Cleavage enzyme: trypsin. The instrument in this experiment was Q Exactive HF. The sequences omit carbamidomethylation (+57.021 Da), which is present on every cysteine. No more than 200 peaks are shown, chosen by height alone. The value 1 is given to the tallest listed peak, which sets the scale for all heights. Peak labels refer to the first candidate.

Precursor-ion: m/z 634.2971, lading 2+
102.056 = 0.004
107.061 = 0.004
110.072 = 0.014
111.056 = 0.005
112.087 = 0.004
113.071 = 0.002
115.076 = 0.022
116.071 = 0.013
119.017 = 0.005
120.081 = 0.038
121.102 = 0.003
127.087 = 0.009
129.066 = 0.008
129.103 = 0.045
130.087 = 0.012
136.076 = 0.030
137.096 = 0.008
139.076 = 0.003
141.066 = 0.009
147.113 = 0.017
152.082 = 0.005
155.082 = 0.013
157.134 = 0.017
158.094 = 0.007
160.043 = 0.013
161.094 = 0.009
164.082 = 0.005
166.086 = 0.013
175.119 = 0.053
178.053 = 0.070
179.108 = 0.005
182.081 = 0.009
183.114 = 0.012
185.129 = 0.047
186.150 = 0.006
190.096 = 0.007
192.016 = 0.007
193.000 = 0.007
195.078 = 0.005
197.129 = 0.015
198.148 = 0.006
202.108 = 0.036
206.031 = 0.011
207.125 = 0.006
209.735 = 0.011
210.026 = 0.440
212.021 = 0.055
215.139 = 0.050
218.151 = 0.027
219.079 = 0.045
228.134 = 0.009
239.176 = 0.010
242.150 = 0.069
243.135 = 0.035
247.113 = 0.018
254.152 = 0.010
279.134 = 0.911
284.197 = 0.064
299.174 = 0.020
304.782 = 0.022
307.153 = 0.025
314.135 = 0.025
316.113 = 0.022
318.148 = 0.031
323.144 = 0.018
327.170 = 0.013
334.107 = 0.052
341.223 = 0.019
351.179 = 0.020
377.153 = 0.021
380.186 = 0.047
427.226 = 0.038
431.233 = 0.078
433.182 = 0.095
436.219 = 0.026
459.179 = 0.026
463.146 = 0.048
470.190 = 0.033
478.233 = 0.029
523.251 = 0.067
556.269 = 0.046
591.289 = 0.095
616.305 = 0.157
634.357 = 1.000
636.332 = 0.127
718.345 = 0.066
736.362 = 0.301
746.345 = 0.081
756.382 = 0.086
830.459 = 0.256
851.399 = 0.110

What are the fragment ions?
182.081  y(1)
279.134  y(2)
380.186  y(3)
185.129  b(2)
284.197  b(3)
431.233  b(4)
746.345  b(7)
157.134  a(2)
718.345  a(7)
316.113  int. ADE
318.148  int. VM(ox)A
334.107  int. M(ox)AD
102.056  E immonium
136.076  Y immonium

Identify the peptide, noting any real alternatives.
  ALVM(ox)ADEAATPY 0.99

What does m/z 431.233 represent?
m/z 431.233: b(4), the first 4 residues (ALVM), charge 1+.

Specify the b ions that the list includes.
b2, b3, b4 and b7.

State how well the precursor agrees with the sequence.
That is an error of -0.4 ppm, since the calculated m/z is 634.2974.